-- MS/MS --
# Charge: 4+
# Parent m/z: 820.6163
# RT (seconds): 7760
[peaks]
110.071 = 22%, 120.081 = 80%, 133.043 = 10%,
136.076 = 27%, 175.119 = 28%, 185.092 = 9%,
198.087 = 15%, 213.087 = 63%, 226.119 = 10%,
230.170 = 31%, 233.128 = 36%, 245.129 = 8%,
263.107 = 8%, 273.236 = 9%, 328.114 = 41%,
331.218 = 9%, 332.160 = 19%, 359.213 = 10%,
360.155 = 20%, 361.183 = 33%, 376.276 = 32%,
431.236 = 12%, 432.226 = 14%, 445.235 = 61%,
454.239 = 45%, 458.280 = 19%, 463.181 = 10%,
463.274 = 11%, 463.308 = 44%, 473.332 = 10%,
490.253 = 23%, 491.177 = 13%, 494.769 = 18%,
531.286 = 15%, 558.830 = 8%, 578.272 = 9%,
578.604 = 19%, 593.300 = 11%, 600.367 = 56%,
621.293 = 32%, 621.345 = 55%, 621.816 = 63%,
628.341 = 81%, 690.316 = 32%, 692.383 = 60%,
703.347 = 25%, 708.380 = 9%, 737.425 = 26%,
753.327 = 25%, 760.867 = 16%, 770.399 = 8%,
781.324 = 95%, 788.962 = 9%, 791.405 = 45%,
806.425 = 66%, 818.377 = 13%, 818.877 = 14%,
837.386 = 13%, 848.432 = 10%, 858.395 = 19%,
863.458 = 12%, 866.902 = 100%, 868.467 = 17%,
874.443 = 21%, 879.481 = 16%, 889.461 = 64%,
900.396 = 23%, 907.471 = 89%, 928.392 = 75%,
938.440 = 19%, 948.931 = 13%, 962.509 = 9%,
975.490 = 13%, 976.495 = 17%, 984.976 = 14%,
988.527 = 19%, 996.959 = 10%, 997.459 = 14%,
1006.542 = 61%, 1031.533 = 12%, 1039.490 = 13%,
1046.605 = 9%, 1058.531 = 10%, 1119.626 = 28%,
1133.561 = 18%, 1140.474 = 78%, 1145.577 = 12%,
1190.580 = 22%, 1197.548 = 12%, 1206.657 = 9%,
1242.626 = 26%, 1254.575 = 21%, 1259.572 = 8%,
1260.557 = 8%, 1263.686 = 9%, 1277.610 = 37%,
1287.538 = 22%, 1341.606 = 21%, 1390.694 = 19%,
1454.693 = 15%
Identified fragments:
| m/z | ion |
|---|---|
| 376.276 | y1 |
| 463.308 | y2 |
| 600.367 | y3 |
| 737.425 | y4 |
| 868.467 | y5 |
| 1031.533 | y6 |
| 1145.577 | y7 |
| 1242.626 | y8 |
| 621.816 | y8^2 |
| 703.347 | y9^2 |
| 760.867 | y10^2 |
| 818.377 | y11^2 |
| 866.902 | y12^2 |
| 578.272 | y12^3 |
| 996.959 | y14^2 |
| 359.213 | b1 |
| 490.253 | b2 |
| 621.293 | b3 |
| 781.324 | b4 |
| 928.392 | b5 |
| 1140.474 | b7 |
| 1287.538 | b8 |
| 858.395 | y12-NH3^2 |
| 331.218 | a1 |
| 593.300 | a3 |
| 753.327 | a4 |
| 900.396 | a5 |
| 328.114 | PDD internal |
| 360.155 | FPD internal |
| 491.177 | YPDD internal |
| 110.071 | imm(H) |
| 120.081 | imm(F) |
| 133.043 | imm(C(cam)) |
| 136.076 | imm(Y) |
| 230.170 | cleaved tag |
| 818.877 | y11^2 isotope |
| 997.459 | y14^2 isotope |
Proposed peptide: (tmt)-EMMC(cam)FPDFPYPDDYPNYMHHSK(tmt)
Match confidence: high
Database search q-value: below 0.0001; Taxon: Felis catus; Order not shown by the fragments: P6-D7, P9-Y10
Another precursor seems to contribute: (tmt)-DLYANTVLSGGTTM(ox)YPGIADR, 3+, precursor 820.75. Ions: y1 175.119, y3 361.183, b2 458.280, y5 531.286, b3 621.345, y6 628.341, b4 692.383, y7 791.405, b5 806.425, b6 907.471, y8 938.440, b7 1006.542, y9 1039.490, b8 1119.626, b9 1206.657, y12 1254.575, b10 1263.686, y13 1341.606, y14 1454.693

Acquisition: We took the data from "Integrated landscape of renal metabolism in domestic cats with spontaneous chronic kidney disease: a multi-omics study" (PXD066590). The material is from Felis catus. Conditions of this sample: material: kidney medulla. Enzymatic digestion was performed using trypsin. Acquired on Orbitrap Fusion Lumos.